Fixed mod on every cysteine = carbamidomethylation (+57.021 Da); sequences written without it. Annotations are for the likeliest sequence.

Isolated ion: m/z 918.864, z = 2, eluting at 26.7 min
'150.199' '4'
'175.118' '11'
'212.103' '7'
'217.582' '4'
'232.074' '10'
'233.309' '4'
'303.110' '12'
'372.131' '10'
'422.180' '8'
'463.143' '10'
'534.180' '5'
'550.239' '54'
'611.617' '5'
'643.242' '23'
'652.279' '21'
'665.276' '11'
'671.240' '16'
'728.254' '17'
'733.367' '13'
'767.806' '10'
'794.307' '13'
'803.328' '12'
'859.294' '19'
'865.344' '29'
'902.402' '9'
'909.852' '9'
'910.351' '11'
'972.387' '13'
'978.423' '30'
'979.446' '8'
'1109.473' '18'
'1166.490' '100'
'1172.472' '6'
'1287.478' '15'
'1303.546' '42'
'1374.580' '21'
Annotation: {"y11": 1166.490, "y5": 550.239, "y12": 1303.546, "y9": 978.423, "y8": 865.344, "a6": 643.242, "y12++": 652.279, "y13": 1374.580, "b8": 859.294, "y10": 1109.473, "b7": 728.254, "b6": 671.240, "b12": 1287.478, "y7": 794.307, "b9": 972.387, "b3": 303.110, "y15++": 803.328, "y6": 665.276, "precursor-NH3++": 910.351, "y1": 175.118, "b4": 463.143, "y14++": 767.806, "b2": 232.074, "precursor-H2O++": 909.852, "y3": 422.180, "b11": 1172.472, "b5": 534.180}
Match: ACACAHGMLAEDGASCR
How sure: 0.99
Mods: only the fixed ones
Chemical formula: C69H113N25O26S4
Calculated monoisotopic mass: 1835.7171 Da
Matched intensity: 89%
Backbone bonds with an ion: 13 of 16
Protein: Prolow-density lipoprotein receptor-related protein 1 (LRP1, Q07954)
Organism: Homo sapiens

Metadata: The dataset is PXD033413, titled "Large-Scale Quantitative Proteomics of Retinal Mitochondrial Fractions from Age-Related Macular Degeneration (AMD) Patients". Taxon: Homo sapiens. Conditions of this sample: material: retinal pigment epithelium, organelle-enriched fraction; clinical group: early AMD (Minnesota Grading System stage 2). Peptides were produced with trypsin as the protease. Acquisition was done on Orbitrap Fusion Lumos.